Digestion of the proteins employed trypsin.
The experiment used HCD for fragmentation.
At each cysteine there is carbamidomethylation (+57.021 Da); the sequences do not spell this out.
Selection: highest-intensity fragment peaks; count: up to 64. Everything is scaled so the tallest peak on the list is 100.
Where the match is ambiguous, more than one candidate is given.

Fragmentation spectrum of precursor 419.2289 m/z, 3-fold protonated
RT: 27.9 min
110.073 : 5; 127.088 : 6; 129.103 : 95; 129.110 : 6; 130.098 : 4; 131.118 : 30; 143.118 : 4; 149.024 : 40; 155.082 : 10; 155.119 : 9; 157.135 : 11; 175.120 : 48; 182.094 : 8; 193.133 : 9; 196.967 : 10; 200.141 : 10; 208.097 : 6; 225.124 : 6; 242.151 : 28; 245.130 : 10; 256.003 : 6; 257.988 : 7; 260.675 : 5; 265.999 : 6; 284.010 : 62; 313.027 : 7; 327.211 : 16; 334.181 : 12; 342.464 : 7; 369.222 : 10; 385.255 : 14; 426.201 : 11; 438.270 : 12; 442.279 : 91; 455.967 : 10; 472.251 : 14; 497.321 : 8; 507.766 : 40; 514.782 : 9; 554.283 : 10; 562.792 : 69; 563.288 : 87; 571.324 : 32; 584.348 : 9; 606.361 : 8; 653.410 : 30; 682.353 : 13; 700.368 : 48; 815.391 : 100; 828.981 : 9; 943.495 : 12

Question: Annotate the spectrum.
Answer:
| m/z | ion |
|---|---|
| 175.120 | y1 +R |
| 385.255 | y3 +PI |
| 193.133 | y3(2+) |
| 442.279 | y4 +G |
| 571.324 | y5 +Q(+0.98) |
| 700.368 | y6 +E |
| 815.391 | y7 +D |
| 943.495 | y8 +K |
| 472.251 | y8(2+) |
| 507.766 | y9(2+) +A |
| 242.151 | b2 +LQ |
| 554.283 | y5-NH3 |
| 682.353 | y6-H2O |
| 562.792 | y10-H2O(2+) |
| 563.288 | y10-NH3(2+) |
| 225.124 | b2-NH3 |
| 127.088 | GP-CO internal |
| 155.082 | GP internal |
| 200.141 | AK internal |

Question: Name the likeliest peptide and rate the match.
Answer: LQAKDEQ(+0.98)GPIR, 99%

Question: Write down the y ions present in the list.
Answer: y1, y3, y4, y5, y6, y7, y8 and y9.

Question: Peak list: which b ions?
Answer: b2.

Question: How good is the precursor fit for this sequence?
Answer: Compared with the calculated m/z (419.2262), the error amounts to +6.4 ppm.

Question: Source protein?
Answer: N-terminal kinase-like protein (SCYL1, Q96KG9), residues 435 to 445.